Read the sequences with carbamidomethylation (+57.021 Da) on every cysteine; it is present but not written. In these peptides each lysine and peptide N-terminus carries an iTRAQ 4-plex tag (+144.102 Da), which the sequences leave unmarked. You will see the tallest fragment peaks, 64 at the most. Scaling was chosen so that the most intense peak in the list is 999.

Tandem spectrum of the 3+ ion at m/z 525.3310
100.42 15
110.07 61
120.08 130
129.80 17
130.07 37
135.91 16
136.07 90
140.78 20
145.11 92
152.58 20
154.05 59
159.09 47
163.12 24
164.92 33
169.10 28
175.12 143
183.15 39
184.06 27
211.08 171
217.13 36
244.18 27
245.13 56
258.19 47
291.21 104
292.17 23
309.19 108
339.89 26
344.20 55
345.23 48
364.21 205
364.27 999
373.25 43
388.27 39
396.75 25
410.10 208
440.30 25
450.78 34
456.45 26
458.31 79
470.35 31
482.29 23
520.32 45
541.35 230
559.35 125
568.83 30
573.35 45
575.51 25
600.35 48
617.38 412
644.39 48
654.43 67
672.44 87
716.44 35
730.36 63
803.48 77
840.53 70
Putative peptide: ISITLVSVPFVVR
Probability correct: 99%
Alternative assignments: none in contention
PTMs: only the fixed ones
Chemical formula: C72[13C]3H128N17[15N]O18
Precursor error: -0.8 ppm
Backbone bonds with an ion: 11 of 12
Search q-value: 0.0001
Protein match: Protein FAM210B, mitochondrial (Fam210b, Q9D8B6)
Location: 163-175
Protein's organism: Mus musculus
Neutral mass: 1572.971 Da
Peak annotations:
m/z 120.08: Imm-F
m/z 145.11: tag ion
m/z 175.12: y1
m/z 258.19: b1
m/z 309.19: y5^2+
m/z 344.20: internal VPF
m/z 345.23: b2
m/z 373.25: y3
m/z 440.30: b3-H2O
m/z 458.31: b3
m/z 520.32: y4
m/z 541.35: b4-H2O
m/z 559.35: b4
m/z 600.35: y5-NH3
m/z 617.38: y5
m/z 654.43: b5-H2O
m/z 672.44: b5
m/z 716.44: y6
m/z 803.48: y7
m/z 840.53: b7-H2O

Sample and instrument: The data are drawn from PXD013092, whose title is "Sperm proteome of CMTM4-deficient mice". The sample under study is from Mus musculus. Sample conditions: material: sperm; itraq mix: Cmtm4 knockout and wild type. The enzyme used for digestion was trypsin. The data come from Q Exactive.